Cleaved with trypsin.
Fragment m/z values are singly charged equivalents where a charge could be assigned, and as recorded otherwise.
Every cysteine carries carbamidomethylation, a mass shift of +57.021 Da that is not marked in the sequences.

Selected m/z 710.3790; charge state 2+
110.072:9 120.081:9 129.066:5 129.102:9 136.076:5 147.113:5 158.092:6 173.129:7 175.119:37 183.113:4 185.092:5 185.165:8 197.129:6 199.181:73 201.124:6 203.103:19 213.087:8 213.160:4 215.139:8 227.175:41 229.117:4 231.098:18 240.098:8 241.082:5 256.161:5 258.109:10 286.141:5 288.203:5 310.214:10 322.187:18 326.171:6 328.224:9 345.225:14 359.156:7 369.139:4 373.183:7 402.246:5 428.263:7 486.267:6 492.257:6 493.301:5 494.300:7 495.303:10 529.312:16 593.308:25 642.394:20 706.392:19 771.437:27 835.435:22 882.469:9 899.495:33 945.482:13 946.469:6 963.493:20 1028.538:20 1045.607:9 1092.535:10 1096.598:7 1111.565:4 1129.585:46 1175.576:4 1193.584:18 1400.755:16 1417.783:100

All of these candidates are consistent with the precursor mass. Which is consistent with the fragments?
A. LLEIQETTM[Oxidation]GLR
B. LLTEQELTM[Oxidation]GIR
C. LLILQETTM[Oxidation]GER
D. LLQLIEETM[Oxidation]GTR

Choice B, LLTEQELTM[Oxidation]GIR. b and y ions with a match: 7 for A, 12 for B, 3 for C and 3 for D.

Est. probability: 99%
Peaks accounted for: 175.12: y1+, 288.20: y2+, 345.23: y3+, 492.26: y4+, 593.31: y5+, 706.39: y6+, 835.44: y7+, 963.49: y8+, 1092.54: y9+, 1193.58: y10+, 227.18: b2+, 328.22: b3+, 158.09: y1-NH3+, 428.26: y4-CH4SO+, 529.31: y5-CH4SO+, 642.39: y6-CH4SO+, 771.44: y7-CH4SO+, 899.50: y8-CH4SO+, 945.48: y8-H2O+, 946.47: y8-NH3+, 1028.54: y9-CH4SO+, 1129.59: y10-CH4SO+, 1175.58: y10-H2O+, 310.21: b3-H2O+, 199.18: a2+, 359.16: int(TEQ)